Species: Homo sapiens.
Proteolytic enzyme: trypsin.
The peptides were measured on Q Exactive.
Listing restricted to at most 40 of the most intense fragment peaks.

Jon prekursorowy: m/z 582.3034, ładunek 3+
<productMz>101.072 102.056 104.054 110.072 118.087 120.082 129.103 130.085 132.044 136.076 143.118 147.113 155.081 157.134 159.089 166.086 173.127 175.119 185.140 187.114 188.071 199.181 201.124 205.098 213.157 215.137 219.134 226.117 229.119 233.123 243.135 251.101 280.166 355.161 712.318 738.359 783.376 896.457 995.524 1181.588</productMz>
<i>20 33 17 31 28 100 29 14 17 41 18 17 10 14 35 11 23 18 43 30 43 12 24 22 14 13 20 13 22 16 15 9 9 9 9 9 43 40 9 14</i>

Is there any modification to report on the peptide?
No reportable modification.

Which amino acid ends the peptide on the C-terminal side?
Residue: valine (V).

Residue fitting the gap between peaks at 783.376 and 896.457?
Gap: 113.081 | Match: leucine or isoleucine (L/I) | Residue mass: 113.084

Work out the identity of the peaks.
120.08  imm(F)
783.38  b7
896.46  b8
102.06  imm(E)
110.07  imm(H)
118.09  y1
201.12  y2-18
219.13  y2
104.05  imm(M)
233.12  b4(2+)
213.16  b2
1181.59  b11
355.16  b6-17(2+)
995.52  b9

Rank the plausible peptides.
VIHDNFGIVEGLMTTV (confident, 99%)

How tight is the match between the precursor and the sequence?
Theoretical m/z = 582.3028, thus error = +1.0 ppm.

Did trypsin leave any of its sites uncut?
Zero.